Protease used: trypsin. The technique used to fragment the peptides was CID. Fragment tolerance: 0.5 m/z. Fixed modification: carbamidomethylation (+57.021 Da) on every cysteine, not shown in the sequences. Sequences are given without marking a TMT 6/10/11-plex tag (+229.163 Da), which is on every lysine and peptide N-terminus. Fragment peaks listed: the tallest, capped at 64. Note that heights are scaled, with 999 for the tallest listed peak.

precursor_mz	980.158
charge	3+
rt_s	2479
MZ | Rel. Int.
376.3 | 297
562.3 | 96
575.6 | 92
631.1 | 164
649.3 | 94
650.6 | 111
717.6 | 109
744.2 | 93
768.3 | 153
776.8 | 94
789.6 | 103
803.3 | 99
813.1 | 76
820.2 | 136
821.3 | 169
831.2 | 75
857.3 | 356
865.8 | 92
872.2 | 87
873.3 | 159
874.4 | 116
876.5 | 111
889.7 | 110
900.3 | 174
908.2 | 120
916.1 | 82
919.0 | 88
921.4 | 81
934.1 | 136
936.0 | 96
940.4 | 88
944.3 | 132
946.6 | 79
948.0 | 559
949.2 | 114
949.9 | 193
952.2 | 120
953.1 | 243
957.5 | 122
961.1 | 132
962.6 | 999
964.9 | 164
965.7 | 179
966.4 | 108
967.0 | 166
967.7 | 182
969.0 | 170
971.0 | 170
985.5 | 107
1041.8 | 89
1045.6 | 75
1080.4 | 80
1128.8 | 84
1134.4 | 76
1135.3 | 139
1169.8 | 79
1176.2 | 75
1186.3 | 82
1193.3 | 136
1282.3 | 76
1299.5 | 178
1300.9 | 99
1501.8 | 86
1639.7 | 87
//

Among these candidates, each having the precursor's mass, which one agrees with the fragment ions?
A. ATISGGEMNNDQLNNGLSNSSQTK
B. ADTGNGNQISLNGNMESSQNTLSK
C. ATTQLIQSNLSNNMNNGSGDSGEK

It's C: ATTQLIQSNLSNNMNNGSGDSGEK.

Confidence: near certain
Fragment ions:
857.3 → b6+
376.3 → y1+
1299.5 → b10+
821.3 → y6+
631.1 → b4+
873.3 → b14++
820.2 → y14++
1193.3 → y10+
934.1 → y16++
908.2 → y7+
985.5 → b7+
803.3 → y6-H2O+
562.3 → y3+
776.8 → y13++
649.3 → y4+
744.2 → b5+
1041.8 → y18++
1639.7 → y14+
1186.3 → b9+
921.4 → b15-H2O++
1282.3 → b23++
1176.2 → y10-NH3+